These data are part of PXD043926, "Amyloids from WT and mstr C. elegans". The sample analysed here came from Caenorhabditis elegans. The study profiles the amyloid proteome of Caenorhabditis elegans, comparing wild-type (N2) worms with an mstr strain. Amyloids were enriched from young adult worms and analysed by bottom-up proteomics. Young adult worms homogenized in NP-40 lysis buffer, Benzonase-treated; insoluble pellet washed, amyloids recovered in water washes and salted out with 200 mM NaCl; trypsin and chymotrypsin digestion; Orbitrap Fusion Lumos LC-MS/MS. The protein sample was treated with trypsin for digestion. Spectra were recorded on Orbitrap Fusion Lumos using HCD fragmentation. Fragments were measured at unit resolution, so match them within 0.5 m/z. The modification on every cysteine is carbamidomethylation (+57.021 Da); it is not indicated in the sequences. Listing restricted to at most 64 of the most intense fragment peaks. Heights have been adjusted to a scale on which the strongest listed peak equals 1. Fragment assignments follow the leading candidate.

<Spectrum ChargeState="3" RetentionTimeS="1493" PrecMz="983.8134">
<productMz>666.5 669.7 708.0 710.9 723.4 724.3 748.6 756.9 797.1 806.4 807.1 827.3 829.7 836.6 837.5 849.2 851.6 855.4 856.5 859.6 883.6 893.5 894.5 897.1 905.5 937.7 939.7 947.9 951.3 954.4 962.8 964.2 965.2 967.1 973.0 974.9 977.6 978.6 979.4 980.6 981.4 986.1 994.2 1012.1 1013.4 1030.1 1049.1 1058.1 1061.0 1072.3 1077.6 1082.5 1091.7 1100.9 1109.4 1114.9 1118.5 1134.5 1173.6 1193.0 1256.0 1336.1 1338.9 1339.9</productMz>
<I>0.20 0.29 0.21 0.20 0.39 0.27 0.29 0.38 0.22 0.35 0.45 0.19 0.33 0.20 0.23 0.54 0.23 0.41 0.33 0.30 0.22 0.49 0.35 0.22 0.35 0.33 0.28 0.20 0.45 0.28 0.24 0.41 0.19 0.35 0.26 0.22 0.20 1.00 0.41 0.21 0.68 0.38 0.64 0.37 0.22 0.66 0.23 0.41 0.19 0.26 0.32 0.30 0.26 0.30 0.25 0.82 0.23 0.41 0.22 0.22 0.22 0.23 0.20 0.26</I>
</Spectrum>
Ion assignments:
| m/z | ion |
|---|---|
| 666.5 | y6 |
| 723.4 | y7 |
| 756.9 | b13^2 |
| 806.4 | b14^2 |
| 836.6 | y8 |
| 855.4 | b7 |
| 893.5 | y9 |
| 894.5 | y9 isotope |
| 905.5 | y17^2 |
| 1077.6 | y11 |
| 1338.9 | y13 |
First choice: HREFVGEPMGDKEVTCIAGIGPTYGTK
ID confidence: 0.99
PTMs: only the fixed ones; Chemical formula: C128H201N35O41S2; Monoisotopic mass: 2948.4161 Da; Precursor error: +0.8 ppm; Backbone bonds with an ion: 9 of 26; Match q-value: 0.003; Protein match: Barrier-to-autointegration factor 1 (baf-1, Q03565); Residues: 7-33